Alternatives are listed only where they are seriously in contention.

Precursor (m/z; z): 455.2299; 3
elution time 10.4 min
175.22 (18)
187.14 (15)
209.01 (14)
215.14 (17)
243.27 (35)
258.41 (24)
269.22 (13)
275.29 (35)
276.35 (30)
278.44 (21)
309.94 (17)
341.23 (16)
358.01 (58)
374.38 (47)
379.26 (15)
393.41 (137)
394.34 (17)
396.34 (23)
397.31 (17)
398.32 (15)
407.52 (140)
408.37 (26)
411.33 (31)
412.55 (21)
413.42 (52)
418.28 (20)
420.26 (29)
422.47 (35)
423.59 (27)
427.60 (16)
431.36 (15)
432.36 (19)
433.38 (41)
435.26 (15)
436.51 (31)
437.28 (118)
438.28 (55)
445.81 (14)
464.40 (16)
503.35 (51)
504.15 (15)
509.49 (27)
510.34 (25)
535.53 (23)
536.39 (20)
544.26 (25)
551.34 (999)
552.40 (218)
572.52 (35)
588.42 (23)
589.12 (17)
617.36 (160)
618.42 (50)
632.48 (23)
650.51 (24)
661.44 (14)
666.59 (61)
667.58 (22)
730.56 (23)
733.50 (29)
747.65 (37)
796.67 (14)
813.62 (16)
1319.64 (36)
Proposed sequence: HHPMNPVTFQR
Confidence: 99%
Modifications: none
Monoisotopic mass: 1362.6615 Da
Mass error: +4.6 ppm
Share of listed intensity explained: 58%
Bond coverage: 5 of 10
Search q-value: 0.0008
Precursor neutral mass: 1362.668 Da
Assignments: b2 = 275.29, b6^2 = 358.01, y6^2 = 374.38, b7^2 = 407.52, y7-H2O^2 = 422.47, y3-NH3 = 433.38, b4 = 503.35, y4 = 551.34, y4 M+1 = 552.40, b5 = 617.36, b5 M+1 = 618.42, y5-H2O = 632.48, y5 = 650.51, y6 = 747.65

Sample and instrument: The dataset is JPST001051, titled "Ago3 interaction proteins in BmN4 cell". Material from Bombyx mori was analysed. Recorded for this sample: strain: BmN4; material: cell lysate; extract: anti-Ago3 immunoprecipitate. enzyme=trypsin. Fragment spectra were generated by CID and measured on LTQ Orbitrap Velos. Fragment m/z values are accurate only to about 0.5.